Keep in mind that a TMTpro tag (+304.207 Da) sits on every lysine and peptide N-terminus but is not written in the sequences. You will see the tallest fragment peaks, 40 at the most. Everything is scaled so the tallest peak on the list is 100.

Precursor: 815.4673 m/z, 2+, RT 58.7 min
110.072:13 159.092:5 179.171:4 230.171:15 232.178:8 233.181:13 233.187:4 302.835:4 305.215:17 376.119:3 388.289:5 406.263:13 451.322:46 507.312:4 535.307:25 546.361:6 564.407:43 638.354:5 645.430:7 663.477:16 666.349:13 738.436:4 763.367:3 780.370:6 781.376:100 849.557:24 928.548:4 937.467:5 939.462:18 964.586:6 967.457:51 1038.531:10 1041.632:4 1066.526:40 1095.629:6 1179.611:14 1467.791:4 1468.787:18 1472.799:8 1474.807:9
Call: TEMDWVLK, 99%
Mods: only the fixed ones; Chemical formula: C62[13C]14H122N12[15N]4O20S; Monoisotopic mass: 1628.9093 Da; Explained intensity: 77%; Backbone bonds with an ion: 7 of 7; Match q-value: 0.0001; Measured neutral mass: 1628.920 Da
Identified fragments:
- immonium W, 159.092
- intact tag, 305.215
- internal EMD, 376.119
- b1, 406.263
- y1, 451.322
- a2, 507.312
- b2, 535.307
- y2, 564.407
- a3, 638.354
- y3, 663.477
- b3, 666.349
- b4-H2O, 763.367
- b4, 781.376
- y4, 849.557
- a5, 939.462
- y5, 964.586
- b5, 967.457
- a6, 1038.531
- b6, 1066.526
- y6, 1095.629
- b7, 1179.611

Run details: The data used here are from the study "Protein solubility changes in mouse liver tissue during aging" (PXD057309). Species sampled: Mus musculus. Conditions of this sample: run type: fraction series; material: liver; fraction: 48. The digesting enzyme was trypsin. Instrument = Orbitrap Exploris 480; fragmentation = HCD.